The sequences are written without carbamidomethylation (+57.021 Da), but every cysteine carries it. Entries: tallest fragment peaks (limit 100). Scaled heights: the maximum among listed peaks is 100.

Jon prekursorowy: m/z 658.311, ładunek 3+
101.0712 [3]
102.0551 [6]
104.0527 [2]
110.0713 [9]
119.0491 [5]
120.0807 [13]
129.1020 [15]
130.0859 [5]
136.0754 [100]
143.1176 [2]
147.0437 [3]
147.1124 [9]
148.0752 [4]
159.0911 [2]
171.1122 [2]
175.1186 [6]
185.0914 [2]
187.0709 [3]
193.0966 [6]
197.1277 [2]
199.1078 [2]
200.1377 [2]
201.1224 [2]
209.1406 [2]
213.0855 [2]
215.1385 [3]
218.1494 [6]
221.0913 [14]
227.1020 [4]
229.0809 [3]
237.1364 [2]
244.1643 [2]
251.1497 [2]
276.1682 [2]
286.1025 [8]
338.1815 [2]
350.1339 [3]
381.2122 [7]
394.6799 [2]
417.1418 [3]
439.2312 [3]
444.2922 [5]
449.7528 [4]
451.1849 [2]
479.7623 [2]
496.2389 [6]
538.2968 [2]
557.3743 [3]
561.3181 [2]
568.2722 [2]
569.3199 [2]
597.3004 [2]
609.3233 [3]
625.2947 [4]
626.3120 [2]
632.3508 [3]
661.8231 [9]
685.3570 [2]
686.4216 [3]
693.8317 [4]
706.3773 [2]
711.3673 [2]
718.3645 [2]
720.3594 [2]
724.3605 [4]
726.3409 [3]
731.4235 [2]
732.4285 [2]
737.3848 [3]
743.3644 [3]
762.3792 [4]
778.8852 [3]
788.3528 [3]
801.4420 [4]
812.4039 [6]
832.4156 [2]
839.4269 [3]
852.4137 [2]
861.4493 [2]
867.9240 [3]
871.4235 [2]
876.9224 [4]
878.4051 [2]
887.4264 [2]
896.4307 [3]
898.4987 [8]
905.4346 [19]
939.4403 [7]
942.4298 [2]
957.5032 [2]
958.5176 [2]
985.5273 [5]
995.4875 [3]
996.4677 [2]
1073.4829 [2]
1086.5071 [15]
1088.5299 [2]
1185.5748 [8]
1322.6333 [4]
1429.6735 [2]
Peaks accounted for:
147.1124	y1
218.1494	y2
381.2122	y3
496.2389	y4
609.3233	y5
737.3848	y6
852.4137	y7
939.4403	y8
1086.5071	y9
1185.5748	y10
1322.6333	y11
661.8231	y11(2+)
718.3645	y12(2+)
812.4039	y14(2+)
876.9224	y15(2+)
905.4346	y16(2+)
221.0913	b2
350.1339	b3
451.1849	b4
788.3528	b7
394.6799	b7(2+)
887.4264	b8
129.1020	y1-18
130.0859	y1-17
200.1377	y2-18
201.1224	y2-17
720.3594	y6-17
867.9240	y15-18(2+)
896.4307	y16-18(2+)
193.0966	a2
187.0709	int(GE)
209.1406	int(HV-28)
237.1364	int(HV)
251.1497	int(LH)
338.1815	int(SLH)
439.2312	int(TSLH)
101.0712	imm(Q)
102.0551	imm(E)
110.0713	imm(H)
120.0807	imm(F)
136.0754	imm(Y)
Hits:
1. YGETSLHVFSDQIDYAK, 0.90
Modified residues: none
Elemental formula: C89H129N21O30
Calculated mass: 1971.9214 Da
Explained intensity: 66%
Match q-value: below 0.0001
Protein match: Small ribosomal subunit protein uS3m (RPS3, P26865)
Protein positions: 377-393
Species: Marchantia polymorpha
Measured neutral mass: 1971.911 Da

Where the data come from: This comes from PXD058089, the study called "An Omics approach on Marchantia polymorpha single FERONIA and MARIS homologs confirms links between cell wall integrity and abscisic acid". The sample under study is from Marchantia polymorpha. Experimental condition: run type: fraction series; material: thallus with rhizoids; pooled conditions: Tak-1, Tak-2, Mpfer-1, Mpmri-1; extract: strong cation exchange fractionation; fraction: SCX fraction 8. The digesting enzyme was trypsin. The mass spectrometer used was Q Exactive Plus, with HCD as the fragmentation method.